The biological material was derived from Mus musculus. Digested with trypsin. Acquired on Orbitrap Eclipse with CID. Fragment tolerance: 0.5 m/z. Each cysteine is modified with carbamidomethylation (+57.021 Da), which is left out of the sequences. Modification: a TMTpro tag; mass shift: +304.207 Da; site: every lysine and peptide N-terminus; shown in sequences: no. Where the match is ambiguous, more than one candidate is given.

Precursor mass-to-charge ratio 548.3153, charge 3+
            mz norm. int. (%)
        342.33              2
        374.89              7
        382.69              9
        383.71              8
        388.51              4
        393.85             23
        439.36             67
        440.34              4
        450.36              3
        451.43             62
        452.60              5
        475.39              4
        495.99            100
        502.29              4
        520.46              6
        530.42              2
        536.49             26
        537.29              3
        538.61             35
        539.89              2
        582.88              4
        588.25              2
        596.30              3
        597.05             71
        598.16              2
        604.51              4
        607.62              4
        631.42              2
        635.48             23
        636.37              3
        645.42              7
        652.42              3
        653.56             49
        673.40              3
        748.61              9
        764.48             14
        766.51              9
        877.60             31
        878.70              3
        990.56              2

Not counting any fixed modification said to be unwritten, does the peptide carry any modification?
No, there is none to report.

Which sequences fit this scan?
1. AVECLLDSK (confidence 99%)

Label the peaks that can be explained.
b6²⁺: 495.99
b8²⁺: 597.05
b5²⁺: 439.36
y1: 451.43
y3: 653.56
y2: 538.61
b5: 877.60
y3-H2O: 635.48
b4: 764.48
b4²⁺: 382.69
y4-H2O: 748.61
y4: 766.51
y1 isotope: 452.60
b3: 604.51
b2: 475.39
b5 isotope: 878.70
y3-H2O isotope: 636.37
b6: 990.56

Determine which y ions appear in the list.
y1, y2, y3 and y4.

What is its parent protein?
Translocation protein SEC62 (Sec62, Q8BU14), residues 52 to 60.

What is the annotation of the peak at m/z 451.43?
m/z 451.43 corresponds to y1, i.e. the last residue (K), charge 1+.

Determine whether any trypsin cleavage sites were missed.
No, none.